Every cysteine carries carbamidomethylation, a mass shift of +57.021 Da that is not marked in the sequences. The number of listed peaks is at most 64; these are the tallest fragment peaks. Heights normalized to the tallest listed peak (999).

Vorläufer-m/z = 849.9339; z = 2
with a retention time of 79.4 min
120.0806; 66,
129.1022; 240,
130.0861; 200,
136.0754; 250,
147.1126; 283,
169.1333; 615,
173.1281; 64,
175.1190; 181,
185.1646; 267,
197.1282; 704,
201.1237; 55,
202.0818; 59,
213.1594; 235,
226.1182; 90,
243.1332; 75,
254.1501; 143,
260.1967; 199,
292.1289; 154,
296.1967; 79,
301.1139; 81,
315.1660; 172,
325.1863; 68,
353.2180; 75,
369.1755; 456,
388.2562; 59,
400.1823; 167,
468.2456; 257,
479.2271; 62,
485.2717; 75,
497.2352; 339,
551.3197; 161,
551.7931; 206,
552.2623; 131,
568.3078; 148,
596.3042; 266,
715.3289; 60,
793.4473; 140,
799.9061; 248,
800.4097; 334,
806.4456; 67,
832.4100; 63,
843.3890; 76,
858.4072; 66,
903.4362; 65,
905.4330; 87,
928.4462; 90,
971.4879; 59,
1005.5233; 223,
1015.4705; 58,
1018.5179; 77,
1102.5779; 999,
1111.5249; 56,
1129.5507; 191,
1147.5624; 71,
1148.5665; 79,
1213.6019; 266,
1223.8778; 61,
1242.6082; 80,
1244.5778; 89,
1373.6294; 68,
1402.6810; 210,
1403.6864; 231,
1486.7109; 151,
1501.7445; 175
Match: VPVGDQPPDIEYQIK at M+1
Certainty: 0.90
Alternative assignments: none in contention
Mods: none
Elemental formula: C77H120N18O25
Explained intensity: 79%
Bond coverage: 13 of 14
Source protein: Dynamin-2 (DNM2, P50570)
Residues: 143-157
Species: Homo sapiens
Peak labels: y1-H2O 129.1022, y1-NH3 130.0861, Y immonium 136.0754, y1 147.1126, a2 169.1333, b2 197.1282, internal QP 226.1182, internal IE 243.1332, internal PVG 254.1501, y2 260.1967, internal YQ 292.1289, b3 296.1967, internal GDQ 301.1139, b4 353.2180, internal PVGD 369.1755, y3 388.2562, internal VGDQ 400.1823, b5 468.2456, internal PVGDQ 497.2352, y4 551.3197, y9++ 551.7931, internal PPDIE 552.2623, a6 568.3078, b6 596.3042, internal PPDIEY 715.3289, y6 793.4473, y14++ 799.9061, y14++ isotope 800.4097, b9 905.4330, y8 1005.5233, b10 1018.5179, y9 1102.5779, b11-H2O 1129.5507, b11 1147.5624, b11 isotope 1148.5665, y10-NH3 1213.6019, y12 1402.6810, y12 isotope 1403.6864, y13 1501.7445

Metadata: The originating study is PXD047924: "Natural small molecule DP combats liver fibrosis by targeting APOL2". Derived from Homo sapiens. Sample details: strain: LX-2; material: hepatic stellate cells (live-cell labeling); comparison: 10 µM DP-PT probe versus no-probe control. Protease used: trypsin. Recorded with HCD fragmentation (instrument: Q Exactive).